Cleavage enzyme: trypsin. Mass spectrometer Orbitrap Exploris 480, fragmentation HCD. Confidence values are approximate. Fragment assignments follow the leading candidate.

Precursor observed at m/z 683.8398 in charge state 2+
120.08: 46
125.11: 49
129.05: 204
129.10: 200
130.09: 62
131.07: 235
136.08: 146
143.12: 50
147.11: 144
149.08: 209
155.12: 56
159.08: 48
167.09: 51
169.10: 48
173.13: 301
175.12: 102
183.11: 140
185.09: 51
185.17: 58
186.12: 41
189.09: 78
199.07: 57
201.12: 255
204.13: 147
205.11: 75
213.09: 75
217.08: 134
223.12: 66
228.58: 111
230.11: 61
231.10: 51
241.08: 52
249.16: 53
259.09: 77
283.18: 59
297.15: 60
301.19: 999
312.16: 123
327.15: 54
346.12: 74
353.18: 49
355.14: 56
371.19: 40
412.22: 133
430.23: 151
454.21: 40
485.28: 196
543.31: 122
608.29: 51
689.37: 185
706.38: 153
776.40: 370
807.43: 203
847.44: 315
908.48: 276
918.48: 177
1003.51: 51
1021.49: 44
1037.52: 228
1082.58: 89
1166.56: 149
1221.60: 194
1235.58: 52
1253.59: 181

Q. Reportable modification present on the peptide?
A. No modifications to list.

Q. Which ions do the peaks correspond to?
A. y1 at 147.11 | y2 at 204.13 | y3 at 301.19 | y4 at 430.23 | y5 at 543.31 | y6 at 706.38 | y7 at 807.43 | y8 at 908.48 | y9 at 1037.52 | y10 at 1166.56 | y11 at 1253.59 | b2 at 201.12 | y1-18 at 129.10 | y1-17 at 130.09 | y2-18 at 186.12 | y3-18 at 283.18 | y4-18 at 412.22 | y11-18 at 1235.58 | b2-18 at 183.11 | b3-18 at 312.16 | a2 at 173.13 | int. SE-28 at 189.09 | int. SE-18 at 199.07 | int. ET-18 at 213.09 | int. SE at 217.08 | int. ET at 231.10 | int. EE-18 at 241.08 | int. EE at 259.09 | int. SEE at 346.12 | imm(Y) at 136.08

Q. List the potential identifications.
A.
* LSEETTYLEPGK 0.99

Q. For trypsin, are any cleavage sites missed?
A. No site was missed.

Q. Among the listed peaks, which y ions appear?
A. y1, y2, y3, y4, y5, y6, y7, y8, y9, y10 and y11.